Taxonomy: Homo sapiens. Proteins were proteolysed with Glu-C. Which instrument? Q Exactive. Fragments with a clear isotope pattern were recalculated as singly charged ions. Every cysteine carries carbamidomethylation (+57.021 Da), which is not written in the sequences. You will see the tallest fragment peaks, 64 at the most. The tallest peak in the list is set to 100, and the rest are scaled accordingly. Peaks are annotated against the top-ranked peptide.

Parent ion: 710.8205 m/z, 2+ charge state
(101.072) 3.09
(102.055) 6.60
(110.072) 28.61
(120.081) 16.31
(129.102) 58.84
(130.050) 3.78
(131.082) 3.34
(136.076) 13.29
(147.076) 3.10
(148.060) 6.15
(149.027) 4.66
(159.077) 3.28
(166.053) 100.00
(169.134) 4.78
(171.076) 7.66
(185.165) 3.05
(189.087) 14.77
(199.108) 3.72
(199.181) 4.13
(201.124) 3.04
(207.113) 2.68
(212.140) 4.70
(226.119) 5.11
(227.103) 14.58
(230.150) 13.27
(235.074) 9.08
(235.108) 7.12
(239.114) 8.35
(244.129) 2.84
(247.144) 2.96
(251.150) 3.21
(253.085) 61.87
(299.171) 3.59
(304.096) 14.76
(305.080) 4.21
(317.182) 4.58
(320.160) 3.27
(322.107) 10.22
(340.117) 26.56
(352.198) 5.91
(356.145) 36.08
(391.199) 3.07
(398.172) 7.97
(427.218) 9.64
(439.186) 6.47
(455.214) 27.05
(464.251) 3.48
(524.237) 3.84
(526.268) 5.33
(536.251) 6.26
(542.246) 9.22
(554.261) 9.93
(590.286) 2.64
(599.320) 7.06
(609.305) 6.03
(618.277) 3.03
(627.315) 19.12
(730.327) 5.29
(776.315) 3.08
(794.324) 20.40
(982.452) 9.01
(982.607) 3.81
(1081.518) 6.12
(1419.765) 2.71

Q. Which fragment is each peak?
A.
m/z 166.053: y1 +M[Oxidation]
m/z 253.085: y2 +S
m/z 340.117: y3 +S
m/z 439.186: y4 +V
m/z 794.324: y7 +PEE
m/z 230.150: b2 +TK
m/z 317.182: b3 +S
m/z 464.251: b4 +F
m/z 627.315: b5 +Y
m/z 982.452: b8 +PEE
m/z 1081.518: b9 +V
m/z 189.087: y2-CH4SO
m/z 235.074: y2-H2O
m/z 322.107: y3-H2O
m/z 730.327: y7-CH4SO
m/z 776.315: y7-H2O
m/z 212.140: b2-H2O
m/z 299.171: b3-H2O
m/z 609.305: b5-H2O
m/z 599.320: a5
m/z 199.108: internal PE-CO
m/z 207.113: internal SF-CO
m/z 227.103: internal PE
m/z 235.108: internal SF
m/z 356.145: internal PEE
m/z 398.172: internal SFY
m/z 455.214: internal PEEV
m/z 526.268: internal KSFY
m/z 542.246: internal PEEVS
m/z 102.055: E immonium
m/z 120.081: F immonium
m/z 136.076: Y immonium

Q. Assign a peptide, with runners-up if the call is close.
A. TKSFYPEEVSSM[Oxidation] - 99%

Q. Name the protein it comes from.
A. Heat shock cognate 71 kDa protein (HSPA8, P11142), residues 111 to 122.

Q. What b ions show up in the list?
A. b2, b3, b4, b5, b8 and b9.

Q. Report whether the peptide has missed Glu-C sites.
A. 2; cleavage was missed after E7 and E8.

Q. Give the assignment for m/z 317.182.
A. You are looking at b3 at m/z 317.182, which corresponds to the first 3 residues (TKS), charge 1+.